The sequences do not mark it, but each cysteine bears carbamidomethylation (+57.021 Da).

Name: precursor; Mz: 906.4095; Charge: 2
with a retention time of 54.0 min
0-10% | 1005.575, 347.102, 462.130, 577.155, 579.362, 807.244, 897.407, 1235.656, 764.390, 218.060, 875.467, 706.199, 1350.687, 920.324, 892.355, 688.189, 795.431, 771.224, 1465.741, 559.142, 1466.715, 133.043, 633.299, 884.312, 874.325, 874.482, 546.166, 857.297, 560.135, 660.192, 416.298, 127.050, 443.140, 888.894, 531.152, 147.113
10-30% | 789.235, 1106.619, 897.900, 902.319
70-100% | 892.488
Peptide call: CGEDDETIPSEYRLK
Confidence: 0.99
Modified residues: only the fixed ones; Elemental formula: C75H118N20O30S; Theoretical neutral mass: 1810.8043 Da; Precursor mass error: +0.1 ppm; Bonds covered: 11 of 14; From protein: Calpastatin (CAST, P20810); Protein positions: 328-342; Protein's organism: Homo sapiens; Observed mass: 1810.804 Da; Order not shown by the fragments: C1-G2, S10-E11, R13-L14
Labelled peaks: a(1) 133.043, y(1) 147.113, b(2) 218.060, b(3) 347.102, y(3) 416.298, b(4) 462.130, b(5)-H2O 559.142, b(5) 577.155, y(4) 579.362, internal PSEYR 633.299, b(6)-H2O 688.189, b(6) 706.199, b(7)-H2O 789.235, y(6) 795.431, b(7) 807.244, y(7)-H2O 874.482, y(7)-NH3 875.467, y(7) 892.488, parent-H2O++ 897.407, parent-NH3++ 897.900, b(8)-H2O 902.319, b(8) 920.324, y(8) 1005.575, y(9) 1106.619, y(10) 1235.656, y(11) 1350.687

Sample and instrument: Species of origin: Homo sapiens. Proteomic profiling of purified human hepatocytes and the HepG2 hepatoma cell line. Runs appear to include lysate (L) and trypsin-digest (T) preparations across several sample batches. Conditions of this sample: method: Q Exactive, LC-MS/MS. The protease here was trypsin. Fragmentation mode: HCD.